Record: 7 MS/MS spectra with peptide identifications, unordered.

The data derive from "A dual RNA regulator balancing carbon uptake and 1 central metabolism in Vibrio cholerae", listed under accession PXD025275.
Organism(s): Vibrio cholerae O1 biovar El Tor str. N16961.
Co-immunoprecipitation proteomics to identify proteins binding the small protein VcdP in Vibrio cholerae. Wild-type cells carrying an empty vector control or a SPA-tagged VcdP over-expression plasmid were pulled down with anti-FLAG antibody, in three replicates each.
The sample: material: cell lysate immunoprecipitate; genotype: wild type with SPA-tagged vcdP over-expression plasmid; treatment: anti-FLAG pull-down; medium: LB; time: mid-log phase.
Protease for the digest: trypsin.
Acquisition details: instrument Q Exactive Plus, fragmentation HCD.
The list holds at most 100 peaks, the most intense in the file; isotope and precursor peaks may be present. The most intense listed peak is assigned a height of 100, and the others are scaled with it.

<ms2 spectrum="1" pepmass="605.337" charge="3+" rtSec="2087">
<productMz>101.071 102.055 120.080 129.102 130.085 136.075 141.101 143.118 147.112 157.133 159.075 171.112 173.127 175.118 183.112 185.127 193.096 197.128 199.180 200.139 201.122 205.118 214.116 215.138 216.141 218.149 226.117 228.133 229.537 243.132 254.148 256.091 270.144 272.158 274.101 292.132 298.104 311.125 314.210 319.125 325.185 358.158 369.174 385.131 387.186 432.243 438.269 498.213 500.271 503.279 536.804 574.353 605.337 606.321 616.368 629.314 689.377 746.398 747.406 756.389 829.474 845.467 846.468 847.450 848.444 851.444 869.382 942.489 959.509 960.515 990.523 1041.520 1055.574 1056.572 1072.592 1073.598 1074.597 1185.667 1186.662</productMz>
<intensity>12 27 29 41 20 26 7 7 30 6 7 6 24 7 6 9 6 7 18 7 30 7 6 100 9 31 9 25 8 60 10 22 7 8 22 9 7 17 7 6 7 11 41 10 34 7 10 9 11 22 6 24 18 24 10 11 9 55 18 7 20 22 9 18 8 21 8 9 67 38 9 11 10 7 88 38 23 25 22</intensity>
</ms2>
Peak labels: 147.112 (y1); 218.149 (y2); 574.353 (y5); 689.377 (y6); 746.398 (y7); 845.467 (y8); 959.509 (y9); 1072.592 (y10); 536.804 (y10^2); 1185.667 (y11); 243.132 (b2); 358.158 (b3); 629.314 (b6); 129.102 (y1-18); 130.085 (y1-17); 200.139 (y2-18); 201.122 (y2-17); 942.489 (y9-17); 1055.574 (y10-17); 498.213 (b5-18); 215.138 (a2); 159.075 (internal AS); 214.116 (internal NV); 228.133 (internal LN); 254.148 (internal ASL-18); 256.091 (internal DAS-18); 272.158 (internal ASL); 274.101 (internal DAS); 387.186 (internal DASL); 102.055 (immonium E); 216.141 (a2 M+1); 747.406 (y7 M+1); 846.468 (y8 M+1); 960.515 (y9 M+1); 1056.572 (y10-17 M+1); 1073.598 (y10 M+1); 1074.597 (y10 M+2); 1186.662 (y11 M+1)
Proposed sequence: IEDASLILNVGDKVEAK - 0.99
Mods: none; Bonds covered: 11 of 16; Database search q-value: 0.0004

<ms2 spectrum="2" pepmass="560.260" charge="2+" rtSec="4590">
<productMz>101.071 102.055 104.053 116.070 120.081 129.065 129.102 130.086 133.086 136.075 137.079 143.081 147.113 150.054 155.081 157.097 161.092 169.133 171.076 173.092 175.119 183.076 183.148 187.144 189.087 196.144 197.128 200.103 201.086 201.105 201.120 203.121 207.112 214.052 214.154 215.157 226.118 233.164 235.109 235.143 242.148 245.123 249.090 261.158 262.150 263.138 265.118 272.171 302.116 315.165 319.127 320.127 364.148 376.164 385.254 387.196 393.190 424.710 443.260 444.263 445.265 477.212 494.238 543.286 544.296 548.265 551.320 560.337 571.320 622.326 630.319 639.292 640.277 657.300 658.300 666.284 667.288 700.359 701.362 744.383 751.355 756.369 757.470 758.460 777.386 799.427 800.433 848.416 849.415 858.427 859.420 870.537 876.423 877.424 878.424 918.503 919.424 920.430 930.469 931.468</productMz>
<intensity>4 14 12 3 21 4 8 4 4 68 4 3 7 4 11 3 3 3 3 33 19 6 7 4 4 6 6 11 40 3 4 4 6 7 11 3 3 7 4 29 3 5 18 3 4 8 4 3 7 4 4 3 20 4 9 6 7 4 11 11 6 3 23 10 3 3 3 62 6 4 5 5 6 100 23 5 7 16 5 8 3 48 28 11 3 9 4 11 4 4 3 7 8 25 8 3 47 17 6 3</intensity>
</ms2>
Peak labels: 175.119 (y1); 262.150 (y2); 393.190 (y3); 494.238 (y4); 657.300 (y5); 756.369 (y6); 919.424 (y7); 201.086 (b2); 364.148 (b3); 245.123 (y2-17); 376.164 (y3-17); 477.212 (y4-17); 639.292 (y5-18); 640.277 (y5-17); 183.076 (b2-18); 173.092 (a2); 235.143 (internal YV-28); 263.138 (internal YV); 265.118 (internal YT); 302.116 (internal TMS-18); 320.127 (internal TMS); 102.055 (immonium E); 104.053 (immonium M); 136.075 (immonium Y); 137.079 (immonium Y M+1); 658.300 (y5 M+1); 920.430 (y7 M+1)
Proposed sequence: AEYVYTMSR - 0.99
Mods: none; Bonds covered: 7 of 8; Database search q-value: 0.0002

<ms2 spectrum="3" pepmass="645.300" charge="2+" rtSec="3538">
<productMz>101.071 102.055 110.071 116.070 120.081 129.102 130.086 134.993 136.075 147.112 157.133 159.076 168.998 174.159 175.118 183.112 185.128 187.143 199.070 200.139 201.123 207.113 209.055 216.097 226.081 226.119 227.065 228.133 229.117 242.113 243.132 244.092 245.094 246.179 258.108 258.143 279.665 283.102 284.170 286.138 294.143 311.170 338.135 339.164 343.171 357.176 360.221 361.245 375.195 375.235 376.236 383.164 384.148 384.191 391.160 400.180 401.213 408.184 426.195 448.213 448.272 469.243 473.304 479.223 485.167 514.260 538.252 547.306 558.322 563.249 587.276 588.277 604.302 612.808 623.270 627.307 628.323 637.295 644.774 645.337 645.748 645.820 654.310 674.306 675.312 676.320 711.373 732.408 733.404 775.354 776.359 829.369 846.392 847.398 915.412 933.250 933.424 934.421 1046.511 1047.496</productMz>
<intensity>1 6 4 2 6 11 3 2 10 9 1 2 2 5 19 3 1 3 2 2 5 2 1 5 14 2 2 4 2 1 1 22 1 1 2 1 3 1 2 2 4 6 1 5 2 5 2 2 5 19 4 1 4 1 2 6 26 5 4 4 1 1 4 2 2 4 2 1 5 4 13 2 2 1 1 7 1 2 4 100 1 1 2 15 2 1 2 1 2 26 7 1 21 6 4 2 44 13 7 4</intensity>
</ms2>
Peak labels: 175.118 (y1); 375.195 (y3); 587.276 (y5); 674.306 (y6); 775.354 (y7); 846.392 (y8); 933.424 (y9); 1046.511 (y10); 244.092 (b2); 357.176 (b3); 829.369 (y8-17); 226.081 (b2-18); 227.065 (b2-17); 339.164 (b3-18); 426.195 (b4-18); 102.055 (a1); 216.097 (a2); 159.076 (internal SA); 183.112 (internal IS-18); 200.139 (internal NI-28); 201.123 (internal IS); 228.133 (internal NI); 286.138 (internal TSP); 245.094 (b2 M+1); 588.277 (y5 M+1); 675.312 (y6 M+1); 676.320 (y6 M+2); 776.359 (y7 M+1); 847.398 (y8 M+1); 934.421 (y9 M+1)
Proposed sequence: ENISATSPDAER - 0.99
Mods: none; Bonds covered: 8 of 11; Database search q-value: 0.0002

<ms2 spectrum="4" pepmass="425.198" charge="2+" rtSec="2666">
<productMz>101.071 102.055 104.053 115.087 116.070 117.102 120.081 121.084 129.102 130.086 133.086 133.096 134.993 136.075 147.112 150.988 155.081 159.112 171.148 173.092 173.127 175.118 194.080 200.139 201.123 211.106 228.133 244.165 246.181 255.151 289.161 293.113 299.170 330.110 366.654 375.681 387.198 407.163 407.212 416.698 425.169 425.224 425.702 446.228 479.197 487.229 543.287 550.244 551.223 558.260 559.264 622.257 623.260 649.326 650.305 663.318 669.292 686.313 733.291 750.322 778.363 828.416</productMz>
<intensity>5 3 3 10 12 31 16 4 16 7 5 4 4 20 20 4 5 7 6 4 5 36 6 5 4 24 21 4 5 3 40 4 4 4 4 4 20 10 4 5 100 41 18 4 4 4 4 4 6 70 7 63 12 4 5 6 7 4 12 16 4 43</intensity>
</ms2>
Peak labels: 175.118 (y1); 289.161 (y2); 551.223 (y4); 622.257 (y5); 750.322 (y6); 228.133 (b2); 299.170 (b3); 558.260 (y5-64); 733.291 (y6-17); 366.654 (y6-18^2); 211.106 (b2-17); 200.139 (a2); 101.071 (immonium Q); 104.053 (immonium M); 559.264 (y5-64 M+1); 623.260 (y5 M+1)
Proposed sequence: VQAM[Oxidation]DNR - 0.99
Mods: oxidation on M4; Bonds covered: 5 of 6; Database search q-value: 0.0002

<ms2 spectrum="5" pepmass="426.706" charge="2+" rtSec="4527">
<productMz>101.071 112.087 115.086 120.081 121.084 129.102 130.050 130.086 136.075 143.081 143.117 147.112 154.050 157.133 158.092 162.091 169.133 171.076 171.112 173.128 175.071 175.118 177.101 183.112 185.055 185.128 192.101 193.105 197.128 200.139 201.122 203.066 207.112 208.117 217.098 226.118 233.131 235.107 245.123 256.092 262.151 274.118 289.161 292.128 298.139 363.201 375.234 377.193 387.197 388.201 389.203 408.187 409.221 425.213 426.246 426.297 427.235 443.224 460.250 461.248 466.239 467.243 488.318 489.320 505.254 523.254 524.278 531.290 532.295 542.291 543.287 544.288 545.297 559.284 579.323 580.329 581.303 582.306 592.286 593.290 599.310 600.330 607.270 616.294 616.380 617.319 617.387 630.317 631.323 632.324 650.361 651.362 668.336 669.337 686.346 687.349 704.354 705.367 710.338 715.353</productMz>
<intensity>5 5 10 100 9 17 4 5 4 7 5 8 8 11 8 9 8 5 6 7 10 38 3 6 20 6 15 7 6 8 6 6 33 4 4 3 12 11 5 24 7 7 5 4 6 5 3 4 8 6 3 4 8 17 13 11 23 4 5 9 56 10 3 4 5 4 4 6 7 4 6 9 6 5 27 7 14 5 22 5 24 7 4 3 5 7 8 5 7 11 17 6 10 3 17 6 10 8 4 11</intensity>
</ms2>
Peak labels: 175.118 (y1); 377.193 (y3); 505.254 (y4); 592.286 (y5); 705.367 (y6); 158.092 (y1-17); 197.128 (b2-64); 233.131 (a2); 101.071 (immonium Q); 112.087 (immonium R-17); 593.290 (y5 M+1)
Proposed sequence: M[Oxidation]LSQAMR - 0.90
Mods: oxidation on M1; Bonds covered: 5 of 6; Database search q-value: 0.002

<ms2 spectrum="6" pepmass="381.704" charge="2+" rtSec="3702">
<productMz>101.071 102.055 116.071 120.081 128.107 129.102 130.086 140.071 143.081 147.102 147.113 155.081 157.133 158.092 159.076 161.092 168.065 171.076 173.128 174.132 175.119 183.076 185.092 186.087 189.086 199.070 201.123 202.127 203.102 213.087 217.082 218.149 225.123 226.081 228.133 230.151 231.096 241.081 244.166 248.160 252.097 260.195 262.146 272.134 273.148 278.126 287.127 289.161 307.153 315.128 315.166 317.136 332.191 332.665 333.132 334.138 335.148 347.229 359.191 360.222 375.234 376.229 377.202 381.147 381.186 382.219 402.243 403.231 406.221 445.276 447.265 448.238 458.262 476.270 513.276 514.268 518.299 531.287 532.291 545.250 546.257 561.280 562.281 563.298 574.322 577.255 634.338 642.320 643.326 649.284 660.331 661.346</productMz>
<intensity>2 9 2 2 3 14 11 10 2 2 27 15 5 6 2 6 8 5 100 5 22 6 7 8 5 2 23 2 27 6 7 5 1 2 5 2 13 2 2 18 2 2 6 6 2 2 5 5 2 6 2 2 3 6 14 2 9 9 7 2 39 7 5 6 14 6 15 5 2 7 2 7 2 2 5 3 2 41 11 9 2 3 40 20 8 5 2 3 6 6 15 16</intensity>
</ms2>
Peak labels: 147.113 (y1); 218.149 (y2); 332.191 (y3); 445.276 (y4); 574.322 (y5); 661.346 (y6); 189.086 (b2); 545.250 (b5); 129.102 (y1-18); 130.086 (y1-17); 201.123 (y2-17); 315.166 (y3-17); 643.326 (y6-18); 171.076 (b2-18); 161.092 (a2); 102.055 (immonium E); 202.127 (y2-17 M+1); 546.257 (b5 M+1)
Proposed sequence: TSELNAK - 0.98
Mods: none; Bonds covered: 6 of 6; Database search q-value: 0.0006

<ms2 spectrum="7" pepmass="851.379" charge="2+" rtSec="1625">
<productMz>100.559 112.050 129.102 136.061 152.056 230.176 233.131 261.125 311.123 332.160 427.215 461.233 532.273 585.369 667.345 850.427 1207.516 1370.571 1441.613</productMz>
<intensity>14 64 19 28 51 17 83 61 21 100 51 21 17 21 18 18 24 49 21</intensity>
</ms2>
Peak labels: 461.233 (y5); 532.273 (y6); 1207.516 (y13); 1370.571 (y14); 1441.613 (y15); 261.125 (b2); 332.160 (b3); 129.102 (y1-18); 233.131 (a2)
Proposed sequence: M[Oxidation]IAYGDADAM[Oxidation]VAGGAEK - 0.90
Mods: oxidation on M1 and oxidation on M10; Bonds covered: 5 of 16; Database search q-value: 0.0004